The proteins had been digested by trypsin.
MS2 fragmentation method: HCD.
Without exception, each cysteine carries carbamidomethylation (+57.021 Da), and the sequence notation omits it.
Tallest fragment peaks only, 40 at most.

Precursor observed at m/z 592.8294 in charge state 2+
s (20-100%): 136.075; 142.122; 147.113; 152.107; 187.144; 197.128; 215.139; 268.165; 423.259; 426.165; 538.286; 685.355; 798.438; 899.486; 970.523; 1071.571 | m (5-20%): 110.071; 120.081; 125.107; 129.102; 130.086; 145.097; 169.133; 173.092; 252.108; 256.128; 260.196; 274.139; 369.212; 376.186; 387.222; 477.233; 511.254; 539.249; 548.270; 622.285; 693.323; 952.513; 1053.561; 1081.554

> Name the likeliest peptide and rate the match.
LTATIFN(deam)YLK
Match confidence: secure

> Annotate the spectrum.
a2+	187.144
y8+	970.523
b2-H2O+	197.128
y5+	685.355
b2+	215.139
y7+	899.486
y6+	798.438
b3-H2O+	268.165
y3+	423.259
y9+	1071.571
Y immonium	136.075
y4+	538.286
y1+	147.113
int FN(deam)Y	426.165
int TA	173.092
b4-H2O+	369.212
int TA-CO	145.097
F immonium	120.081
y2+	260.196
int IFN(deam)	376.186
y1-H2O+	129.102
y1-NH3+	130.086
y8-H2O+	952.513
int TAT-H2O	256.128
y9-H2O+	1053.561
int IFN(deam)Y	539.249
int TAT	274.139
b4+	387.222
int TIFN(deam)	477.233

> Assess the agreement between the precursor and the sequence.
The calculated m/z equals 592.8317; accordingly, the error equals -3.9 ppm.